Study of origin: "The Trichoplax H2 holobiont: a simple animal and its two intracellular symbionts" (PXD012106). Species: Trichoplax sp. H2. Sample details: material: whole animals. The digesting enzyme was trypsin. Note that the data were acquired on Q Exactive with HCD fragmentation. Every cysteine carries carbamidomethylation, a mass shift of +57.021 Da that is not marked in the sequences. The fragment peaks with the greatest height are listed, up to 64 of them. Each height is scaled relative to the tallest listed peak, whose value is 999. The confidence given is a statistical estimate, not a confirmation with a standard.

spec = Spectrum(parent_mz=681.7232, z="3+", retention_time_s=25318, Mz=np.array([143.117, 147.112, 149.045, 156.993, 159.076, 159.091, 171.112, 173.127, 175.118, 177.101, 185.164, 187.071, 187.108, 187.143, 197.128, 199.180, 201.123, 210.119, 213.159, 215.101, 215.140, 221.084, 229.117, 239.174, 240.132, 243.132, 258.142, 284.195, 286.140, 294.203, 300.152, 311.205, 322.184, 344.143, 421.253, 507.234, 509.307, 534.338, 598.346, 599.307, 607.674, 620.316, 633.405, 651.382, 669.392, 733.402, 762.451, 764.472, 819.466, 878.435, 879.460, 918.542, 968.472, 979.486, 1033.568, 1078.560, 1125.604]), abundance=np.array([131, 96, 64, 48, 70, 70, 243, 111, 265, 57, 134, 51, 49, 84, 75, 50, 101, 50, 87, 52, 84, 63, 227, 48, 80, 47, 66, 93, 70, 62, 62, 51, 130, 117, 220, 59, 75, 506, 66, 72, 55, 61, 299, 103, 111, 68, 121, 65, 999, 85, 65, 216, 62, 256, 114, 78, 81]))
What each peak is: 175.12 y1 | 322.18 y2 | 421.25 y3 | 534.34 y4 | 633.41 y5 | 762.45 y6 | 819.47 y7 | 918.54 y8 | 1033.57 y9 | 258.14 b3 | 598.35 b7 | 669.39 b8 | 1125.60 b12 | 240.13 b3-H2O | 509.31 b6-H2O | 651.38 b8-H2O | 764.47 b9-H2O | 143.12 int GL-CO | 159.08 int GT | 171.11 int GL | 173.13 int TV-CO | 185.16 int VL-CO | 187.07 int GE | 187.11 int DV-CO | 201.12 int TV | 213.16 int VL | 215.10 int DV | 229.12 int ID | 286.14 int VGE | 300.15 int AID | 344.14 int DLD
Candidate peptides:
  VGTVGLAAIDLDVGEVLVFR (very strong)
Modifications: none
Calculated monoisotopic mass: 2042.1412 Da
Precursor error: +3.2 ppm
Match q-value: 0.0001
Protein: Glycosyl hydrolase family 13 catalytic domain-containing protein (TRIADDRAFT_52838, B3RKN9)
Stretches of unproven order: V1-T3, V4-A7, I9-L11